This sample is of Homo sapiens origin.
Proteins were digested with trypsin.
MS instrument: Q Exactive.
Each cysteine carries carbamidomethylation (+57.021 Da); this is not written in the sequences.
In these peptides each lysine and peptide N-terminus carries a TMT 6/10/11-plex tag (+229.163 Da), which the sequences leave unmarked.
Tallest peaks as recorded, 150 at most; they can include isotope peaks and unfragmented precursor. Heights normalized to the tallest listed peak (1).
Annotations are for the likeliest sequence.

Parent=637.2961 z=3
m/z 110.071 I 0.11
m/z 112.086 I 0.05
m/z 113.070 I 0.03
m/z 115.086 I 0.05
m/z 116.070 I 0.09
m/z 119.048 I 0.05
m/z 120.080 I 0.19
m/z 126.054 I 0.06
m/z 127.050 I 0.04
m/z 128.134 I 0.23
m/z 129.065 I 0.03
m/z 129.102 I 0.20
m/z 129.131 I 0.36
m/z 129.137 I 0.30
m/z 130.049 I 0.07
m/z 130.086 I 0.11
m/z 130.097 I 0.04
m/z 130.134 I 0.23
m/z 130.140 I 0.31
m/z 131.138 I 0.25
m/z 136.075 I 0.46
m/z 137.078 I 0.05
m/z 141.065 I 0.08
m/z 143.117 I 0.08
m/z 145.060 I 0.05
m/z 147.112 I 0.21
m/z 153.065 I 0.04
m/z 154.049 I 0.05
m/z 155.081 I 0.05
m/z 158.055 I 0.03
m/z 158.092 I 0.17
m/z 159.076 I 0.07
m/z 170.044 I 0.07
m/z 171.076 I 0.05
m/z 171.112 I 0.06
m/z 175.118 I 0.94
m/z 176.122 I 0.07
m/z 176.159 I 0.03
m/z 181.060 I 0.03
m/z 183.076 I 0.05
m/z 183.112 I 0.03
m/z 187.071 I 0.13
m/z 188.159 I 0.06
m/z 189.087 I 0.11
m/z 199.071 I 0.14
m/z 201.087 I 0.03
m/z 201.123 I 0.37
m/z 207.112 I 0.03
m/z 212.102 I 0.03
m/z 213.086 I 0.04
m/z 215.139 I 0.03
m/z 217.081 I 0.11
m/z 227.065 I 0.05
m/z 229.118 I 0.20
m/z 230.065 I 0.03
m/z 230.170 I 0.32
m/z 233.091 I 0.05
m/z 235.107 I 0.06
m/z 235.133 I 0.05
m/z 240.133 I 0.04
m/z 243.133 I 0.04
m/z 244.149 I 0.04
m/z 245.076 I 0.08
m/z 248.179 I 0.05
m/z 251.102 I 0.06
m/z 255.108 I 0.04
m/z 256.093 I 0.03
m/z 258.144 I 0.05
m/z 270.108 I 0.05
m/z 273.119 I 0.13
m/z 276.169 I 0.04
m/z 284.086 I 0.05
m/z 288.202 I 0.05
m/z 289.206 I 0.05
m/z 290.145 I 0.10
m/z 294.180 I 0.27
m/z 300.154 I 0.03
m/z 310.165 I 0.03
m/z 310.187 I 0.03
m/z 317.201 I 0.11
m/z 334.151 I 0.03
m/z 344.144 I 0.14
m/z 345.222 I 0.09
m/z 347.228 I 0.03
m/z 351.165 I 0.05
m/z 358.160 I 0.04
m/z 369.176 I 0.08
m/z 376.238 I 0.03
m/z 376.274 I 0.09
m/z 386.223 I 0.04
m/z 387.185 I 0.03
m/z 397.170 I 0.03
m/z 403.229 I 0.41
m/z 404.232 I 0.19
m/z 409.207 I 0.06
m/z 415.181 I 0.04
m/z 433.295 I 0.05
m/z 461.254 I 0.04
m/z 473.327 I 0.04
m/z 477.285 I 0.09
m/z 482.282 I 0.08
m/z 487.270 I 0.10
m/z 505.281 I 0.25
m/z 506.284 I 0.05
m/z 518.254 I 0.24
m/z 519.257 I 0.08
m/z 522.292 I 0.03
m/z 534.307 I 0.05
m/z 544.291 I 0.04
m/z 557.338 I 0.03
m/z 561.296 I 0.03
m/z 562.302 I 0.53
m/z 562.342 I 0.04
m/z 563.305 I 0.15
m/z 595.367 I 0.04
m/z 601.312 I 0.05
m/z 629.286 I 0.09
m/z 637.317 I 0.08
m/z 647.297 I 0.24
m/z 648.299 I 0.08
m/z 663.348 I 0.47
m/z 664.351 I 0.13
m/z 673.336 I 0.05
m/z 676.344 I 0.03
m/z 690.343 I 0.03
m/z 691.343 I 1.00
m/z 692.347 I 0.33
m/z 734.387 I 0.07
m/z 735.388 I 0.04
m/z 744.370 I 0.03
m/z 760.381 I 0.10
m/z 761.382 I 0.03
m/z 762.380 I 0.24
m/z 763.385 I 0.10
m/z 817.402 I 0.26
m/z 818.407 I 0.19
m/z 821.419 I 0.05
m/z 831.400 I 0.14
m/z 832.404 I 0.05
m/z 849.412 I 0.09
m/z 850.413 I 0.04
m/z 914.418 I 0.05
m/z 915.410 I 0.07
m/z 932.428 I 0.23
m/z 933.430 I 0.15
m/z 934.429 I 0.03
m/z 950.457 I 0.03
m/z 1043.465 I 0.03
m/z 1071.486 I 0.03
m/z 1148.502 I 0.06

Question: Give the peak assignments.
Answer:
112.086 imm. R-NH3
128.134 reporter ion
129.131 reporter ion
129.137 reporter ion
130.134 reporter ion
130.140 reporter ion
131.138 reporter ion
141.065 TG-H2O internal
143.117 GL-CO internal
158.092 y1-NH3
159.076 TG internal
171.076 ST-H2O internal
171.112 GL internal
175.118 y1
176.122 y1 13C
183.076 EA-H2O internal
187.071 GE internal
189.087 ST internal
199.071 SE-H2O internal
201.087 EA internal
201.123 DI-CO internal
215.139 LE-CO internal
217.081 SE internal
227.065 EN[Deamidated]-H2O internal
229.118 DI internal
230.170 tag ion
243.133 LE internal
245.076 EN[Deamidated] internal
273.119 y2-NH3
289.206 a1
290.145 y2
300.154 GLE internal
317.201 b1
344.144 DID internal
358.160 LED internal
376.238 a2
386.223 b2-H2O
403.229 y3
404.232 y3 13C
409.207 y7++
415.181 EN[Deamidated]GL internal
477.285 a3
487.270 b3-H2O
505.281 b3
506.284 b3 13C
518.254 y4
519.257 y4 13C
534.307 a4
544.291 b4-H2O
562.302 b4
563.305 b4 13C
629.286 y5-H2O
647.297 y5
648.299 y5 13C
663.348 a5
664.351 a5 13C
673.336 b5-H2O
691.343 b5
692.347 b5 13C
734.387 a6
735.388 a6 13C
744.370 b6-H2O
760.381 y6
761.382 y6 13C
762.380 b6
763.385 b6 13C
817.402 y7
818.407 y7 13C
821.419 a7
831.400 b7-H2O
832.404 b7-H2O 13C
849.412 b7
850.413 b7 13C
914.418 y8-H2O
915.410 y8-NH3
932.428 y8
933.430 y8 13C
934.429 y8 13C2
1043.465 y9-H2O
1148.502 y10

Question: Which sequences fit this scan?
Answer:
- SSTGEASEN[Deamidated]GLEDIDR: firm

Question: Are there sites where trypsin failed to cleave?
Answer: No missed cleavages.

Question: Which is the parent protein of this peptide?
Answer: Ribosome quality control complex subunit TCF25 (TCF25, Q9BQ70), residues 137 to 152.